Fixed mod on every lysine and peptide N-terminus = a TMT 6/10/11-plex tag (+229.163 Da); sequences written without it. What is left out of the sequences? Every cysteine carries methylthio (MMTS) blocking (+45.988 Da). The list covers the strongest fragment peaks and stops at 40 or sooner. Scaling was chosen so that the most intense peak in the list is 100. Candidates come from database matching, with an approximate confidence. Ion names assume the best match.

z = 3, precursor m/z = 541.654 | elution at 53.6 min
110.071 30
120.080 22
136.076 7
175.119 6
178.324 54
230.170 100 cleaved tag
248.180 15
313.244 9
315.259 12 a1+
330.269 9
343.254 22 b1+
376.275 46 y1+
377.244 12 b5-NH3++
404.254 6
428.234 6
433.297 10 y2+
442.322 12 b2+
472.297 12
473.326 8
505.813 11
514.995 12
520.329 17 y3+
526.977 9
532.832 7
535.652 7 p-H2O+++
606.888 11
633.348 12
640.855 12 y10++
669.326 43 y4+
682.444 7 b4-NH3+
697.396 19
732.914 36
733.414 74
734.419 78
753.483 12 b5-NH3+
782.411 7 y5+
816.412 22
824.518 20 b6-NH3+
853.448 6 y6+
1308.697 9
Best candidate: LVTRAAICSGK (confidence 0.99)
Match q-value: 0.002 | Precursor neutral mass: 1621.940 Da

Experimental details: Organism: Mus musculus. Sample conditions: strain: C57BL/6J; material: quadriceps muscle; extract: TiO2 phosphopeptide enrichment (acetyl-lysine flow-through); sex: female; mixed groups: young, aged, aged + Corylin, pooled reference. Enzyme: trypsin. Spectra from Orbitrap Fusion Lumos.